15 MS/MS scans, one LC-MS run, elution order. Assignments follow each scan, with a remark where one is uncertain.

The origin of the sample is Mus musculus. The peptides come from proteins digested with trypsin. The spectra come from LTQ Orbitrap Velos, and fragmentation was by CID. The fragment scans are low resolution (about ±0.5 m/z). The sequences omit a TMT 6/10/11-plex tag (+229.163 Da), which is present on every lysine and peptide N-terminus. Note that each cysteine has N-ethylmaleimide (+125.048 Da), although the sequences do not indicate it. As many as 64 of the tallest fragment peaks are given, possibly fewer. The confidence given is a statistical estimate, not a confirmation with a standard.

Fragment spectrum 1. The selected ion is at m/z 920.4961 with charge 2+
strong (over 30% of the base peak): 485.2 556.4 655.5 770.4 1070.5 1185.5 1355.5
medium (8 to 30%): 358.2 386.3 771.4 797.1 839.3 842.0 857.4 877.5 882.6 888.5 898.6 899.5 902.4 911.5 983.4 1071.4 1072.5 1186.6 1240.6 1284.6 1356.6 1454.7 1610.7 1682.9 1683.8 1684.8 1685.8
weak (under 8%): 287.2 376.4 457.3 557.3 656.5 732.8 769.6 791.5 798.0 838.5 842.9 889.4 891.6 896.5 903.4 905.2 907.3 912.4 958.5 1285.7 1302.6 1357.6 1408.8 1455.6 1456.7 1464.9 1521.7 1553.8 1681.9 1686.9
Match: GVVAVDSTAN[-17.0265]GGPALGSR, likely
Neutral mass: 1838.978 Da
What each peak is: b1 (287.2) | a2 (358.2) | b2 (386.3) | a3 (457.3) | b3 (485.2) | b4 (556.4) | b4 isotope (557.3) | b5 (655.5) | b5 isotope (656.5) | b6 (770.4) | b6 isotope (771.4) | b7-H2O (839.3) | b7 (857.4) | p-H2O(2+) (911.5) | b8 (958.5) | y11 (983.4) | y12 (1070.5) | y12 isotope (1071.4) | y13 (1185.5) | y13 isotope (1186.6) | b12 (1240.6) | y14 (1284.6) | y14 isotope (1285.7) | y15 (1355.5) | y15 isotope (1356.6) | b14 (1408.8) | y16 (1454.7) | y16 isotope (1455.6) | b15 (1521.7) | y17 (1553.8)

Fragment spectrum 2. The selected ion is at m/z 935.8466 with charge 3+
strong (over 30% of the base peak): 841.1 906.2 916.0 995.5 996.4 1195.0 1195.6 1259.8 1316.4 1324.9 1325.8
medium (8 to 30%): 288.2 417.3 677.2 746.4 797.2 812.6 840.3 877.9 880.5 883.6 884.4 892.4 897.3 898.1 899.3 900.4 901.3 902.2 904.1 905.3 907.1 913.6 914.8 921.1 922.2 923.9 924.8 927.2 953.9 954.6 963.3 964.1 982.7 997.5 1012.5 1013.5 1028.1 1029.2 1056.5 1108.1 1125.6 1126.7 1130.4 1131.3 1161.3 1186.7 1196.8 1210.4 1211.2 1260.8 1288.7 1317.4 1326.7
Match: RVHEEDKAGAQ[+0.9840]LIGFYDEIR, toss-up / RVHEEDKAGAQLIGFYDEIR as its M+1 isotope, long shot
The extra dalton could be deamidation or an isotope peak.
Neutral mass: 2804.518 Da
What each peak is for the first candidate: y2 (288.2) | y3 (417.3) | b7(2+) (677.2) | b11(2+) (841.1) | b5 (880.5) | y7 (899.3) | y14(2+) (906.2) | b13(2+) (953.9) | b14(2+) (982.7) | b6 (995.5) | y8 (1012.5) | y16(2+) (1028.1) | b15(2+) (1056.5) | y9 (1125.6) | y9 isotope (1126.7) | y18(2+) (1161.3) | b17(2+) (1195.0) | b18(2+) (1259.8) | b19(2+) (1316.4)

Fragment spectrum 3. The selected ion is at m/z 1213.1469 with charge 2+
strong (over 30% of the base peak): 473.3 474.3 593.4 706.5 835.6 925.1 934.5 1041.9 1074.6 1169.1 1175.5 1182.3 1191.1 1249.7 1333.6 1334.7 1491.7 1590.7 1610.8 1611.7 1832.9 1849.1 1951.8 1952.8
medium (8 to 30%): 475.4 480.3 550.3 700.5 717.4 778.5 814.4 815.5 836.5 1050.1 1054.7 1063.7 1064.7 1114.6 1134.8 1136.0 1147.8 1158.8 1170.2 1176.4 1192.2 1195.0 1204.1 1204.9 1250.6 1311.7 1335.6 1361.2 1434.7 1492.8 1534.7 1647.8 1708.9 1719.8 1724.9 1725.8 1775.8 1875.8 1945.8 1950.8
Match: LMPENPTYGETAIEVSSK as its M+1 isotope, very likely / LMPEN[+0.9840]PTYGETAIEVSSK, long shot
The extra dalton could be deamidation or an isotope peak.
Mods: only the fixed ones | Bonds covered: 8 of 17 | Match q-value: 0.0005 | Neutral mass: 2424.279 Da (M+1 peak) | Residues whose order the peaks leave open: M2-E4, P6-Y8, G9-E10, T11-I13, S16-K18
What each peak is for the first candidate: y3 (550.3) | b4 (700.5) | y5 (778.5) | b5 (814.4) | y17(2+) (1041.9) | y8 (1063.7) | b8 (1175.5) | b8 isotope (1176.4) | y10 (1249.7) | y10 isotope (1250.6) | a11 (1434.7) | y13 (1610.8) | y14 (1724.9) | y14 isotope (1725.8) | b14 (1775.8)

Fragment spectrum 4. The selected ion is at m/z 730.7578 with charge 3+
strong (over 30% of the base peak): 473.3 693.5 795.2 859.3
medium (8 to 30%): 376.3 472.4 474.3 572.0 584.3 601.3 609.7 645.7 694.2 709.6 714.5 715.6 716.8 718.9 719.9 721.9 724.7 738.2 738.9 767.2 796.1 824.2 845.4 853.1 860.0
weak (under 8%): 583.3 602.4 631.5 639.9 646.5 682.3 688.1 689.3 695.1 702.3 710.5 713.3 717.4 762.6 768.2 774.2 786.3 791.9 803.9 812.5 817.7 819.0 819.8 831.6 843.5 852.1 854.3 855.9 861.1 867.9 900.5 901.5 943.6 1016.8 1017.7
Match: RLSLEDQAFWLQPK as its M+1 isotope, near certain
Mods: only the fixed ones | Bonds covered: 7 of 13 | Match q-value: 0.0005 | Neutral mass: 2189.252 Da (M+1 peak) | Residues whose order the peaks leave open: R1-D6, Q7-A8
What each peak is: y1 (376.3) | b6(2+) (472.4) | y2 (473.3) | y2 isotope (474.3) | b8(2+) (572.0) | y3-H2O (583.3) | y3-NH3 (584.3) | y3 (601.3) | y3 isotope (602.4) | b9(2+) (645.7) | y4 (714.5) | y4 isotope (715.6) | p-H2O(3+) (724.7) | b10(2+) (738.9) | b11(2+) (795.2) | b12(2+) (859.3) | y5 (900.5) | y5 isotope (901.5) | b6 (943.6)

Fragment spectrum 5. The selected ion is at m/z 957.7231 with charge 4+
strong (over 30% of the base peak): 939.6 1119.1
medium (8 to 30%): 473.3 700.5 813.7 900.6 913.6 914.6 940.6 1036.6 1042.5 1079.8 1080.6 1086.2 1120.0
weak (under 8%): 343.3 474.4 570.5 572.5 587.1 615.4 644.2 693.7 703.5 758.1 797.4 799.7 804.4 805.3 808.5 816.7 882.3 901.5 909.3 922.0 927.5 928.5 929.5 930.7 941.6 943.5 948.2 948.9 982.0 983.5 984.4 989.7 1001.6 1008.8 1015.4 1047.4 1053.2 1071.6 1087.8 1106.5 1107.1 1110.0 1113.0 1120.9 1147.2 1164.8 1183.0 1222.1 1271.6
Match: EWTGLHDAFVETEDFKGSDDGCTMVPK as its M+1 isotope, near certain
Mods: only the fixed ones | Bonds covered: 4 of 26 | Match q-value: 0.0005 | Neutral mass: 3826.863 Da (M+1 peak) | Residues whose order the peaks leave open: E1-D20, G21-C22, T23-M24, P26-K27
What each peak is: y2 (473.3) | y2 isotope (474.4) | y3 (572.5) | y5 (804.4) | b20(3+) (913.6) | y7-H2O (1071.6) | b24(3+) (1086.2) | b25(3+) (1119.1)

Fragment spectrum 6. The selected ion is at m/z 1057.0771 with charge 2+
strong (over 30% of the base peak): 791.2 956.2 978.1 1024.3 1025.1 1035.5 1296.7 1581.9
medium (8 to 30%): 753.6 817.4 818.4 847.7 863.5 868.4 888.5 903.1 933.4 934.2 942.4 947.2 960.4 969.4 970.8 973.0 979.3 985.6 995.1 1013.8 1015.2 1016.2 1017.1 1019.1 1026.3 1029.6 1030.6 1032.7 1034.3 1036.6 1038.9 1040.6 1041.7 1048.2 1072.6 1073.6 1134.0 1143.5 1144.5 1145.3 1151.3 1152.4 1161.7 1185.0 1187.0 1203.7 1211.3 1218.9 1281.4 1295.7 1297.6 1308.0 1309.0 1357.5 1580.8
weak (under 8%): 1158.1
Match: CMLDAALATLNAHGK as its M+1 isotope, likely
Neutral mass: 2112.140 Da (M+1 peak)
What each peak is: b4 (817.4) | b4 isotope (818.4) | y6 (868.4) | b5 (888.5) | y7 (969.4) | y8 (1040.6) | b7 (1072.6) | b8 (1143.5) | y11 (1295.7)

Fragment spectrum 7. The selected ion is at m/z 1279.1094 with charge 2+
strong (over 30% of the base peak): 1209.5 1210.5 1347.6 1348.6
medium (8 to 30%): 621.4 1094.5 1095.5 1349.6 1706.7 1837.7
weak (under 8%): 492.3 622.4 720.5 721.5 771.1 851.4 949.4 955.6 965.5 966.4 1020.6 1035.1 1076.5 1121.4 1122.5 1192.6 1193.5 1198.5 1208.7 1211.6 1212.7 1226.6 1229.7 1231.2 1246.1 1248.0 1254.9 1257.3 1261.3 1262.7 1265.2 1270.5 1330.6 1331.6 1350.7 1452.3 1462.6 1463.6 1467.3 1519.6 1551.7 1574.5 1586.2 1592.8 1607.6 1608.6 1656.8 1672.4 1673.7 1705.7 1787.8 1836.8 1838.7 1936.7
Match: VYEVMNEDPETAFCTLANR as its M+1 isotope, very likely
Mods: only the fixed ones | Bonds covered: 8 of 18 | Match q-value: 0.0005 | Neutral mass: 2556.204 Da (M+1 peak) | Residues whose order the peaks leave open: V1-Y2, P9-A12, F13-R19
What each peak is: b2 (492.3) | b3 (621.4) | b3 isotope (622.4) | b4 (720.5) | b5 (851.4) | y7 (949.4) | b6 (965.5) | b6 isotope (966.4) | b7-H2O (1076.5) | b7 (1094.5) | b8-NH3 (1192.6) | b8-NH3 isotope (1193.5) | b8 (1209.5) | b8 isotope (1210.5) | y11-NH3 (1330.6) | y11-NH3 isotope (1331.6) | y11 (1347.6) | y12 (1462.6) | b11-NH3 (1519.6) | y14 (1705.7) | y15 (1836.8)

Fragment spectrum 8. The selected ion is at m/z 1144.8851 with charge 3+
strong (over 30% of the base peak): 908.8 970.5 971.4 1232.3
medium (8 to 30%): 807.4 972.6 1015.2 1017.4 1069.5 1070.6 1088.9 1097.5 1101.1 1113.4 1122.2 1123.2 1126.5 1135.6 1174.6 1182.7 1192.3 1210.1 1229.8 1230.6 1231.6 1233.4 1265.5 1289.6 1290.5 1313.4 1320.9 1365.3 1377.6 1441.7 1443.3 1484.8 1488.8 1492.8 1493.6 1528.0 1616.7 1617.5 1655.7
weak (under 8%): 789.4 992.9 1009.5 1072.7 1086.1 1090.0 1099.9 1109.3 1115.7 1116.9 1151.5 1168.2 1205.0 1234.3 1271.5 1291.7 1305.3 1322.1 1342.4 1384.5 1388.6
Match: ALEDAQ[+0.9840]IPYSAVEQACVGYVYGDSTSGQR, toss-up / ALEDAQIPYSAVEQACVGYVYGDSTSGQR as its M+1 isotope, long shot
The extra dalton could be deamidation or an isotope peak.
Neutral mass: 3431.633 Da
What each peak is for the first candidate: y8-H2O (789.4) | y8 (807.4) | y16(2+) or b15(2+) (908.8) | y9 (970.5) | y9 isotope (971.4) | y10 (1069.5) | b17(2+) (1072.7) | b18(2+) (1101.1) | b19(2+) (1182.7) | y22(2+) or b9 (1231.6) | b20(2+) (1232.3) | y12-H2O (1271.5) | y12 (1289.6) | y12 isotope (1290.5) | b22(2+) (1342.4) | y13 (1388.6) | b24(2+) (1443.3) | b25-H2O(2+) (1484.8) | b12 (1488.8) | b25(2+) (1493.6) | y14 (1616.7) | y14 isotope (1617.5)

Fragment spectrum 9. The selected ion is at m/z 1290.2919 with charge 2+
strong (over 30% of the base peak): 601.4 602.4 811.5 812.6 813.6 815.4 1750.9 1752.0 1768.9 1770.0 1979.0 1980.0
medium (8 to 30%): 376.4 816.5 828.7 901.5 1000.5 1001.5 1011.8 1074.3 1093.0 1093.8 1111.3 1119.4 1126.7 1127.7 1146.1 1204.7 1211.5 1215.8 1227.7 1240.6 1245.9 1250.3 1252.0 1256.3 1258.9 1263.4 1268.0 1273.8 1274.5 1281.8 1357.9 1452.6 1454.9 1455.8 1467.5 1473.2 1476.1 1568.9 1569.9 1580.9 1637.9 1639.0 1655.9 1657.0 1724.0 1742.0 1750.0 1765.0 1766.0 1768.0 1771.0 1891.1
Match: IKDALCLIN[+0.9840]SIPLPQK, likely
Neutral mass: 2578.569 Da
What each peak is: y1 (376.4) | y3 (601.4) | y5 (811.5) | b3 (815.4) | b3 isotope (816.5) | b10(2+) (828.7) | y7 (1011.8) | y15(2+) (1119.4) | y8 (1126.7) | b6 (1227.7) | b9 (1568.9) | b9 isotope (1569.9) | y11 (1580.9) | b10-H2O (1637.9) | b10-NH3 (1639.0) | b10 (1655.9) | b10 isotope (1657.0) | b11-H2O (1750.9) | b11-NH3 (1752.0) | y13 (1765.0) | y13 isotope (1766.0) | b11 (1768.9) | b11 isotope (1770.0) | b13 (1979.0) | b13 isotope (1980.0)

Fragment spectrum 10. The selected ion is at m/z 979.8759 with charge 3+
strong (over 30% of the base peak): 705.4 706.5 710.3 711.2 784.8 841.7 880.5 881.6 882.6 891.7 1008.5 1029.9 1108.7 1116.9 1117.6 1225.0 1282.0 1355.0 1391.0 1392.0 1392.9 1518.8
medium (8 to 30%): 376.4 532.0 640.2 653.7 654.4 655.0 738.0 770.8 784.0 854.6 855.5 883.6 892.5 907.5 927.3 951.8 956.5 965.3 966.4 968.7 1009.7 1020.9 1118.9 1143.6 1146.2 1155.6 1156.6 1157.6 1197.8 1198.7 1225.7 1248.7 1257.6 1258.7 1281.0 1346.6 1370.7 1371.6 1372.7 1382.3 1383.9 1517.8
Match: FNVDKPFIFN[+0.9840]TFQCYLK, likely / FNVDKPFIFNTFQ[+0.9840]CYLK, long shot / FN[+0.9840]VDKPFIFNTFQCYLK, long shot
Neutral mass: 2936.606 Da
What each peak is for the first candidate: y1 (376.4) | b5(2+) (532.0) | b4 (705.4) | b8(2+) (710.3) | b9(2+) (784.0) | b10(2+) (841.7) | y16(3+) (854.6) | y4 (880.5) | y5 (1008.5) | b13(2+) (1029.9) | y13(2+) (1116.9) | b14(2+) (1143.6) | y6 (1155.6) | y6 isotope (1156.6) | b15(2+) (1225.0) | b16(2+) (1282.0) | y8 (1371.6) | y8 isotope (1372.7) | y9 (1518.8)

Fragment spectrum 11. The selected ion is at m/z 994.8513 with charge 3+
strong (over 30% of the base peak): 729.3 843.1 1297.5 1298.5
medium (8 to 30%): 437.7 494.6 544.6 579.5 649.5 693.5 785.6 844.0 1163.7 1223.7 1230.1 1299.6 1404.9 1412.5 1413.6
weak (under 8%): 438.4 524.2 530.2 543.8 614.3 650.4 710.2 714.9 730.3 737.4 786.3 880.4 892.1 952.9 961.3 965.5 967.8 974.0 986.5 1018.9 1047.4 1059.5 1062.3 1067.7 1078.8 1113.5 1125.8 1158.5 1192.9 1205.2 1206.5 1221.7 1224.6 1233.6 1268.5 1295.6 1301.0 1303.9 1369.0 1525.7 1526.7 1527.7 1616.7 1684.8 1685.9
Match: TLPPVHLVACALDPM[+15.9949]LDDSVMFAR as its M+1 isotope, likely / TLPPVHLVACALDP[+15.9949]MLDDSVMFAR as its M+1 isotope, long shot
The peaks do not settle the modification site.
Neutral mass: 2981.532 Da (M+1 peak)
What each peak is for the first candidate: b6(2+) (437.7) | b7(2+) (494.6) | y4 (524.2) | b9(2+) (579.5) | y11(2+) (649.5) | b10(2+) (693.5) | b11(2+) (729.3) | b5 (737.4) | b12(2+) (785.6) | b13(2+) (843.1) | y20-H2O(2+) (1163.7) | b20(2+) (1230.1) | y11 (1297.5) | y11 isotope (1298.5) | b22(2+) (1369.0) | y12 (1412.5) | y12 isotope (1413.6) | y13 (1525.7) | b13 (1684.8) | b13 isotope (1685.9)

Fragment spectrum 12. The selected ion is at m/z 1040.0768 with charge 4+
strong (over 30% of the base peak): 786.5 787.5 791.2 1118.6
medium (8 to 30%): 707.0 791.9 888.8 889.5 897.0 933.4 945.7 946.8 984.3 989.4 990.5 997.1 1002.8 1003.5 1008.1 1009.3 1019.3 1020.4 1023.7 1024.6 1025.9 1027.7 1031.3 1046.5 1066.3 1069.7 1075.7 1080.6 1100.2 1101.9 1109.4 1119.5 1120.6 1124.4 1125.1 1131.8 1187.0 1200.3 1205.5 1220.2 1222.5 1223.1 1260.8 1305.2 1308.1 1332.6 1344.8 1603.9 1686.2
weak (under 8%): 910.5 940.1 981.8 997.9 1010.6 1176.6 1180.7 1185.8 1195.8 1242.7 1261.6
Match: KILDPNSGEPAPVLSSPTPTDLSTFLSFPSPEK as its M+1 isotope, very likely
Mods: only the fixed ones | Bonds covered: 8 of 32 | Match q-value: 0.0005 | Neutral mass: 4156.278 Da (M+1 peak) | Residues whose order the peaks leave open: K1-E9, P10-A11, P12-L14, S15-T18, P19-L22, S23-L26, P29-K33
What each peak is: b9(2+) (707.0) | y5 (786.5) | y5 isotope (787.5) | b11(2+) (791.2) | b4-H2O (910.5) | y6 (933.4) | b14(2+) (945.7) | y7-NH3 (1003.5) | y7 (1020.4) | b16-H2O(2+) (1023.7) | b18(2+) (1131.8) | b22(2+) (1344.8) | b28(2+) (1686.2)

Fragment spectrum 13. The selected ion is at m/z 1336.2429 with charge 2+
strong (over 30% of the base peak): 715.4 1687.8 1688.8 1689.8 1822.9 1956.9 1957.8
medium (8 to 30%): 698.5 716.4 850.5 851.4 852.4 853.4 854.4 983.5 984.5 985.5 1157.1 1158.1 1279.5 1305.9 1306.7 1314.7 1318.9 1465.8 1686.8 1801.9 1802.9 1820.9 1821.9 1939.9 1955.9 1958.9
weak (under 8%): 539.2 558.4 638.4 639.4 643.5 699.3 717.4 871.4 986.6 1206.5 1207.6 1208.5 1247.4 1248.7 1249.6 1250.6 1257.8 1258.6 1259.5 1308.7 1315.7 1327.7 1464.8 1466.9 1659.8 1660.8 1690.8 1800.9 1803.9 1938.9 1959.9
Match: TLRDPSLPLLELQDIMTSVSGR as its M+1 isotope, toss-up
Neutral mass: 2670.471 Da (M+1 peak)
What each peak is: b4-NH3 (698.5) | b4 (715.4) | y8 (850.5) | a6 (871.4) | a7 (984.5) | y11 (1206.5) | b21(2+) (1248.7) | b10-NH3 (1318.9) | b11 (1464.8) | b13-H2O (1687.8) | b13-NH3 (1688.8) | b13-NH3 isotope (1689.8) | b14 (1820.9) | y18-NH3 (1938.9) | y18 (1955.9)

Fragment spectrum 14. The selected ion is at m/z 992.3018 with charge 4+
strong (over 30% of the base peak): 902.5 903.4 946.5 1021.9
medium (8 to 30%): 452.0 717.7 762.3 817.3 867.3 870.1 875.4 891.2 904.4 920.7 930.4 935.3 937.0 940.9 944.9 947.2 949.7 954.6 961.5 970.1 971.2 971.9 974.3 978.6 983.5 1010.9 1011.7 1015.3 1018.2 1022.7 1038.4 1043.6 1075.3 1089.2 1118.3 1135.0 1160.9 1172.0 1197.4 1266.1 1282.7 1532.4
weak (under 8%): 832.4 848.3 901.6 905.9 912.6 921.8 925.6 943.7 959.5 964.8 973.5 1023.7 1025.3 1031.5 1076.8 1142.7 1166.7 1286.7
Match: NFSAIINPPQACILAIGASEDKLIPADNEK as its M+1 isotope, toss-up
Neutral mass: 3965.178 Da (M+1 peak)
What each peak is: y6(2+) (452.0) | b5 (762.3) | b6 (875.4) | y6 (902.5) | b15(2+) (954.6) | b16(2+) (1010.9) | b18(2+) (1075.3) | b9-NH3 (1166.7) | b24(2+) (1532.4)

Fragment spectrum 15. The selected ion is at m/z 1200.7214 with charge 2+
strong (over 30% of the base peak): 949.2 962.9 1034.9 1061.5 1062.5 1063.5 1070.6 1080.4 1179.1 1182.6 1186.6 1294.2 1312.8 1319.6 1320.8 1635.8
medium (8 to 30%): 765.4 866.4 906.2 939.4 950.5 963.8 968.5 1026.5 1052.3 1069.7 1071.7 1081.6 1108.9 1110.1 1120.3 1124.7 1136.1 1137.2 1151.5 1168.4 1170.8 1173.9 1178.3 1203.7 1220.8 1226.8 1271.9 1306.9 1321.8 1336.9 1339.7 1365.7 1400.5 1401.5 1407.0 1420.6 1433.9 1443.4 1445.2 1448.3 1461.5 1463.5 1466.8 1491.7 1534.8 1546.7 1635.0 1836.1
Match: TYASLTTLPVLATIVSYK as its M+1 isotope, long shot
Neutral mass: 2399.428 Da (M+1 peak)
What each peak is: b5 (765.4) | b6 (866.4) | y6 (939.4) | y17(2+) (1034.9) | b8 (1080.4) | b8 isotope (1081.6) | y10 (1319.6) | y13 (1635.0)